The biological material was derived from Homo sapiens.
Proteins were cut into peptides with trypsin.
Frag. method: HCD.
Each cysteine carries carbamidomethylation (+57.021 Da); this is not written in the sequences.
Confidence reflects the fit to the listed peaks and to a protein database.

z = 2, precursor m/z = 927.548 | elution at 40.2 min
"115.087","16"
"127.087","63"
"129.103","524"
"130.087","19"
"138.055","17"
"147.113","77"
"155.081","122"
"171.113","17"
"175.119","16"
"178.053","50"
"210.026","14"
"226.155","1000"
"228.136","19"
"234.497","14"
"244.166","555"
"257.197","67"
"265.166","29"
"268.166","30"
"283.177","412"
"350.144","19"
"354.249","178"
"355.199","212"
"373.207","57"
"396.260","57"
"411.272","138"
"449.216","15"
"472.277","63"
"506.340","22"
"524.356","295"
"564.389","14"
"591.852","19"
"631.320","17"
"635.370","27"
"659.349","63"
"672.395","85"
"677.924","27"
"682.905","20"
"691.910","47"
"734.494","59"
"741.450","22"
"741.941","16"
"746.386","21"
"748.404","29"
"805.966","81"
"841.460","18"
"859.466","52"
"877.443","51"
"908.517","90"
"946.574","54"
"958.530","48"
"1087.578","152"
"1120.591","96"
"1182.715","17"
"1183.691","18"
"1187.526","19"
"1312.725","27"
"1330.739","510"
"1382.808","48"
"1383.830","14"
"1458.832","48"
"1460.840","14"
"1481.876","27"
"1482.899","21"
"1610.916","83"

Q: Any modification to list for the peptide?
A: Negative.

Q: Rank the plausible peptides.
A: IGPKKPLPDHVSIVEPK
Estimated probability: 99%
Other candidates: none

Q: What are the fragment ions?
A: 147.113 (y(1)) | 244.166 (y(2)) | 373.207 (y(3)) | 472.277 (y(4)) | 672.395 (y(6)) | 908.517 (y(8)) | 1120.591 (y(10)) | 1330.739 (y(12)) | 1458.832 (y(13)) | 171.113 (b(2)) | 268.166 (b(3)) | 396.260 (b(4)) | 524.356 (b(5)) | 734.494 (b(7)) | 946.574 (b(9)) | 591.852 (b(11)^2) | 635.370 (b(12)^2) | 1382.808 (b(13)) | 691.910 (b(13)^2) | 1481.876 (b(14)) | 741.450 (b(14)^2) | 1610.916 (b(15)) | 805.966 (b(15)^2) | 129.103 (y(1)-H2O) | 130.087 (y(1)-NH3) | 226.155 (y(2)-H2O) | 355.199 (y(3)-H2O) | 1312.725 (y(12)-H2O) | 506.340 (b(5)-H2O) | 682.905 (b(13)-H2O^2) | 127.087 (internal GP-CO) | 155.081 (internal GP) | 257.197 (internal KK) | 283.177 (internal GPK) | 350.144 (internal PDH) | 354.249 (internal PKK) | 411.272 (internal GPKK) | 449.216 (internal PDHV) | 564.389 (internal PKKPL) | 659.349 (internal PLPDHV)

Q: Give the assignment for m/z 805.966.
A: Peak at m/z 805.966, assigned b(15)^2: the first 15 residues (IGPKKPLPDHVSIVE), charge 2+.

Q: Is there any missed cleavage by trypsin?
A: Cleavage did not occur after K4; the total is 1.

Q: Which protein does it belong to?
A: Small ribosomal subunit protein uS3 (RPS3, P23396), residues 198 to 214.

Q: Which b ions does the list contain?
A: b2, b3, b4, b5, b7, b9, b11, b12, b13, b14 and b15.